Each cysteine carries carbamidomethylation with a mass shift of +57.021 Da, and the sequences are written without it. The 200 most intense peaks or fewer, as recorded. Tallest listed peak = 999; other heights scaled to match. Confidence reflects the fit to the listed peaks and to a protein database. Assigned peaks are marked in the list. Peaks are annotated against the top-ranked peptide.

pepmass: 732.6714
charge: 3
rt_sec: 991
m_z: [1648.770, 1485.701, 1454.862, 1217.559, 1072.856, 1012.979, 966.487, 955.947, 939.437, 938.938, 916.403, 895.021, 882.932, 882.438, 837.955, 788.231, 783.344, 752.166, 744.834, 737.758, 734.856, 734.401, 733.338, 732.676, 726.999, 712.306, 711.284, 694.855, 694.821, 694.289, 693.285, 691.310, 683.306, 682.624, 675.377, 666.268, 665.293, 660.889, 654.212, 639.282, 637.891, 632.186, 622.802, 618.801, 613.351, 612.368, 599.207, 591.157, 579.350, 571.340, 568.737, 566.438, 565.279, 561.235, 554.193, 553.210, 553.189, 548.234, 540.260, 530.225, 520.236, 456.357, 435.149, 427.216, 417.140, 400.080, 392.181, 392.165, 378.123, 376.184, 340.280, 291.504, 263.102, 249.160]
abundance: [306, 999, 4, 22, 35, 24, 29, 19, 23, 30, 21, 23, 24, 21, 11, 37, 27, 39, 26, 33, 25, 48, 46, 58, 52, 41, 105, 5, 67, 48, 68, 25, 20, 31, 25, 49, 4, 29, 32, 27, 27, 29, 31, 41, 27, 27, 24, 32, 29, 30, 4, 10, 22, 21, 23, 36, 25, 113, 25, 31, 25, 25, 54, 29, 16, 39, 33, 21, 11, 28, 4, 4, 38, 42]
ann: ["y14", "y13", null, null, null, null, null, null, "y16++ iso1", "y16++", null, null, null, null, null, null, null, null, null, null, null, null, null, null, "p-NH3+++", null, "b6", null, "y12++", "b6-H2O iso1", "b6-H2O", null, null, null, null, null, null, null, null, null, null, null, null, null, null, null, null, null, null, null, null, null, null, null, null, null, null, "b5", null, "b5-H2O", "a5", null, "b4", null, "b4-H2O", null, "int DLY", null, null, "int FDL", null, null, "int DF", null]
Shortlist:
#1 GDFDLYPQGYDPTDPSRPR (fairly high, 90%)
Formula: C97H138N26O33
Theoretical neutral mass: 2194.9920 Da
Backbone bonds with an ion: 5 of 18
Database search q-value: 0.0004
Taxon: Saccharomyces cerevisiae

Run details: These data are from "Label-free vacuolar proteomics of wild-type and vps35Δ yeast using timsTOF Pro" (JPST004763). Derived from Saccharomyces cerevisiae. The sample: strain: BY4741; material: isolated vacuoles; genotype: wild type; time: stationary phase. Peptides were generated by digestion with trypsin. Mass spectrometer used: timsTOF Pro.